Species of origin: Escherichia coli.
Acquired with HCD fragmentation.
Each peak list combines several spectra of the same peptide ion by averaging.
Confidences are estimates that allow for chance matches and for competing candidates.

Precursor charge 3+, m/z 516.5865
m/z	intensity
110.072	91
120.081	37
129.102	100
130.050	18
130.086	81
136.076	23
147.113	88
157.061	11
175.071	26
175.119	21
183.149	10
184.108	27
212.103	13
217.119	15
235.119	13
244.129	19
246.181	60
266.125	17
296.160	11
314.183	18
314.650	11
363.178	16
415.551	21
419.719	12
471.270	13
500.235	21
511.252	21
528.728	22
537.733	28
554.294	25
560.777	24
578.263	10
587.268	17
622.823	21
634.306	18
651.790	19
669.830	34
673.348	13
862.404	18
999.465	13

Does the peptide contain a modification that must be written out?
Negative.

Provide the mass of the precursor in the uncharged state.
1546.738 Da, where the mass equals 3 times (m/z − 1.00728).

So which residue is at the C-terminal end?
It is lysine (K).

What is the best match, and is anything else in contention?
1. DSTHGRFDGTVEVK [confident]

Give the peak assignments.
110.072 H immonium; 120.081 F immonium; 129.102 y1-H2O; 130.086 y1-NH3; 147.113 y1; 175.071 a2; 246.181 y2; 415.551 y11+++; 528.728 b10-H2O++; 537.733 b10++; 554.294 y10++; 578.263 b11-H2O++; 587.268 b11++; 622.823 y11++; 651.790 b12++; 673.348 y12++